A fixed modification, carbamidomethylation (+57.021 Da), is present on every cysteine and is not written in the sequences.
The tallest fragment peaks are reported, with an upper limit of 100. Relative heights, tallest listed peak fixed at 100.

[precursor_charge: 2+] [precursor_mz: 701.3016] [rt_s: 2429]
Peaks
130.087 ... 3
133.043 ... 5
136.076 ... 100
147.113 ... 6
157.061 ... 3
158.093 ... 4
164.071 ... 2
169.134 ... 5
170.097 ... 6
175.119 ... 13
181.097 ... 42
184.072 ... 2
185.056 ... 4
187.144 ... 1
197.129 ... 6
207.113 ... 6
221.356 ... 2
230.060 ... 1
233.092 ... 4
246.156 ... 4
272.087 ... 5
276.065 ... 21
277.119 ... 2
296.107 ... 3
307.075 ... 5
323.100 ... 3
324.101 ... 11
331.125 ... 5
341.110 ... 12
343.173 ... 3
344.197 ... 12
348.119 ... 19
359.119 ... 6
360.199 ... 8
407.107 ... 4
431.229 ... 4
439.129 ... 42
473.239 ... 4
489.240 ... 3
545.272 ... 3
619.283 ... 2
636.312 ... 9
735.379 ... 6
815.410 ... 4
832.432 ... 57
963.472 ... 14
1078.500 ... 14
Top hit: YCDMPVFENAR
Confidence: 0.99
Modified residues: only the fixed ones
Formula: C60H88N16O19S2
Mass error: +2.4 ppm
Intensity explained: 71%
Bonds covered: 9 of 10
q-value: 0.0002
Observed mass: 1400.589 Da
Peaks accounted for: imm C(cam) 133.043, imm Y 136.076, y1-NH3 158.093, int. PV-CO 169.134, y1 175.119, int. PV 197.129, y2 246.156, int. CD 276.065, int. FE 277.119, a2 296.107, b2 324.101, y3-NH3 343.173, int. PVF 344.197, y3 360.199, int. CDM 407.107, b3 439.129, y8-H2O^2 473.239, y4 489.240, y5-NH3 619.283, y5 636.312, y6 735.379, y7-NH3 815.410, y7 832.432, y8 963.472, y9 1078.500

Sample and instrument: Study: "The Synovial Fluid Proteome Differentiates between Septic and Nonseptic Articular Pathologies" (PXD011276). Organism(s): Equus caballus. Proteins were digested with trypsin. Acquisition was done on Q Exactive.